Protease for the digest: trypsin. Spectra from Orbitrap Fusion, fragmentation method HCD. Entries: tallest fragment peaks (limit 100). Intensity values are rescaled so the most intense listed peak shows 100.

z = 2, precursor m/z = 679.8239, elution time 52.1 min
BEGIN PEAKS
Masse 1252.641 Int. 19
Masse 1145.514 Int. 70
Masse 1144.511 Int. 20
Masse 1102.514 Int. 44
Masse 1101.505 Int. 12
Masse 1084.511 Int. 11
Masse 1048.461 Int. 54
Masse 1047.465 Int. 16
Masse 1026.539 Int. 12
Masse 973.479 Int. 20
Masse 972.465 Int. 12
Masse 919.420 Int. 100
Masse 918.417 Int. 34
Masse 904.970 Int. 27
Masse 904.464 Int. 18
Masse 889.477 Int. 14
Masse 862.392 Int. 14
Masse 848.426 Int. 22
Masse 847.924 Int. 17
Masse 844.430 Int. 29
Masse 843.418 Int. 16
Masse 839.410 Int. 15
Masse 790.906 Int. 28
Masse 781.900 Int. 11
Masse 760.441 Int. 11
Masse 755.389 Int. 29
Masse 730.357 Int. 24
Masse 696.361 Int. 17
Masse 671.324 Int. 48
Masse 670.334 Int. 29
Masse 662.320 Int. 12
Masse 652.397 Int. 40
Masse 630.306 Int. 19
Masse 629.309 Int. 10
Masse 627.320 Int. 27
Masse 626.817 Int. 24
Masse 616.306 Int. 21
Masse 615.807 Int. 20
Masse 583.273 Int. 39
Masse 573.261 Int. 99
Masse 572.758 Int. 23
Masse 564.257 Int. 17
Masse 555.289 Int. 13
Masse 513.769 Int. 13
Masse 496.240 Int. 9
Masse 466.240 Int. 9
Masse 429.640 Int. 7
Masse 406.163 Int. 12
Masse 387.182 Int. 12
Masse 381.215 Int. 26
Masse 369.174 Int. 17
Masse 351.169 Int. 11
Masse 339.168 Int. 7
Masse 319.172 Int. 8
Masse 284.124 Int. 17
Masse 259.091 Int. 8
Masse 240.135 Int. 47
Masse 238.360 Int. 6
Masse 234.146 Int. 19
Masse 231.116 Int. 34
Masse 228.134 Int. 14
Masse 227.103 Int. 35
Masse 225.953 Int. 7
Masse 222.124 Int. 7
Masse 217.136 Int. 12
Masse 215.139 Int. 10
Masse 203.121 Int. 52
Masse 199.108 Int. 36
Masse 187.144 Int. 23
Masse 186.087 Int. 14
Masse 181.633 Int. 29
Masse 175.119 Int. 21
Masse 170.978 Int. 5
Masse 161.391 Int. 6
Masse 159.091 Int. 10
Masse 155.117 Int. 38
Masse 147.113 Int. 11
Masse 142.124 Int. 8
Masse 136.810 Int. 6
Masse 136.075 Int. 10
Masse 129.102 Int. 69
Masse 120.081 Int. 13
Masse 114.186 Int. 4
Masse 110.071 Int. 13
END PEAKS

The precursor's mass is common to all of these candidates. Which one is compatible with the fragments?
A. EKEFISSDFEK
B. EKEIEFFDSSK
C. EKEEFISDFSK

The peptide is EKEEFISDFSK (C). Matched b and y ion counts: 4 for A, 7 for B and 10 for C.

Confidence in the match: 99%
Fragment assignments: imm F at 120.08, y(1)-H2O at 129.10, y(1) at 147.11, y(2) at 234.15, b(2)-H2O at 240.14, b(3)-H2O at 369.17, y(3) at 381.22, b(3) at 387.18, y(4) at 496.24, y(5) at 583.27, parent-NH3(2+) at 671.32, y(6) at 696.36, y(7) at 843.42, y(8) at 972.47, y(9) at 1101.51